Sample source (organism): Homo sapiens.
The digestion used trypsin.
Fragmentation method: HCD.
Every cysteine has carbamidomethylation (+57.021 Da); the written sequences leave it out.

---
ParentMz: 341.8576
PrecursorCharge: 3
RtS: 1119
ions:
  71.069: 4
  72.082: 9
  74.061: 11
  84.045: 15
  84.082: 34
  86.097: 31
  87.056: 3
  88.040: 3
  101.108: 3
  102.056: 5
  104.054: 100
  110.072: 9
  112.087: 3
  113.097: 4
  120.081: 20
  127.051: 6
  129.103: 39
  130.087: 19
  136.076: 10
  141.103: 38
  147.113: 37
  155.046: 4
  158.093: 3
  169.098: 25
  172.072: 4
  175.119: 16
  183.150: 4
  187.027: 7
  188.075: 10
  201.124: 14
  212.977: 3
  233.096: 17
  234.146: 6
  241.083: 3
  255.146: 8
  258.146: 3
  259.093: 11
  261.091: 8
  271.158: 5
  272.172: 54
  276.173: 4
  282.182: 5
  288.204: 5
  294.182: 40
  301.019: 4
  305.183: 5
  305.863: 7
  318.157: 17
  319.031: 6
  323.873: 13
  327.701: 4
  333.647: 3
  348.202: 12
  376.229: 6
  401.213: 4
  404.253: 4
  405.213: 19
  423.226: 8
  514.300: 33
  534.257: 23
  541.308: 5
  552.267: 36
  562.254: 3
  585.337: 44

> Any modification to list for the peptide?
No modifications to list.

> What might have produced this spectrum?
GNTPLHVASK (confidence 0.99)

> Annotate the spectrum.
129.103 y1-18; 147.113 y1; 84.082 imm. K-17; 86.097 imm. L/I; 130.087 y1-17; 74.061 y1^2; 72.082 imm. V; 110.072 imm. H; 234.146 y2; 376.229 y7^2; 305.183 y3; 541.308 y5; 271.158 y5^2; 155.046 b2-17; 172.072 b2; 327.701 y6^2; 404.253 y4; 87.056 imm. N; 101.108 imm. K

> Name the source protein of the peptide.
ARF GTPase-activating protein GIT2 (GIT2, Q14161), residues 167 to 176.

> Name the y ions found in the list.
y1, y2, y3, y4, y5, y6 and y7.

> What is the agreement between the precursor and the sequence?
+0.1 ppm, based on a calculated m/z of 341.8576.

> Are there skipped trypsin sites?
None present.